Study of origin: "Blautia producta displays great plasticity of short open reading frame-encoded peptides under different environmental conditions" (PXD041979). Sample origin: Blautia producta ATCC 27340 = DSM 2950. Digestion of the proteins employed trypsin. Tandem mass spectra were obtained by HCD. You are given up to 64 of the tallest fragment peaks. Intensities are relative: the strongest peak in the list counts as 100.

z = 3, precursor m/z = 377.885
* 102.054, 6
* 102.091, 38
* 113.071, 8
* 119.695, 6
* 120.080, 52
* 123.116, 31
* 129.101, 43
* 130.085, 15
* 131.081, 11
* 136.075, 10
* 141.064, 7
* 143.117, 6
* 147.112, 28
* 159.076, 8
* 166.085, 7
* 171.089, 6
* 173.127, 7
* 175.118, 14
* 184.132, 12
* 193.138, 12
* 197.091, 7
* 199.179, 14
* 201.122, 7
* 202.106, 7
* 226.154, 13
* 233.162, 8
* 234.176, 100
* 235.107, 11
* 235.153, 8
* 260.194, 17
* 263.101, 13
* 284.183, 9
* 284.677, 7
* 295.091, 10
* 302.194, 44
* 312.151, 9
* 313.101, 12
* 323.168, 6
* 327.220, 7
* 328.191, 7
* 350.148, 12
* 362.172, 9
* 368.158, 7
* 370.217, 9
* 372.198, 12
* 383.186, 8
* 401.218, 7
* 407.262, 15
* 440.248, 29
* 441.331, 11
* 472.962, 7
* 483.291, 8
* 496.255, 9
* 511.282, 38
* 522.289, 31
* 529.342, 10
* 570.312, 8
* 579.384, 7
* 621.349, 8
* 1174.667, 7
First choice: KPDVAVDFLK (very high)
Modified residues: none; Matched intensity: 35%; Cleavages seen: 7 of 9; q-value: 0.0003; From protein: Extracellular solute-binding protein (GXM18_25160, A0ABX6JE70); Location: 348-357; Observed mass: 1130.633 Da
Fragment matches: y1 at 147.11, y2 at 260.19, y3 at 407.26, y4 at 522.29, y5 at 621.35, b2 at 226.15, b4 at 440.25, b5 at 511.28, y1-H2O at 129.10, y1-NH3 at 130.09, b3-H2O at 323.17, a5 at 483.29, internal PDV at 312.15, Imm-F at 120.08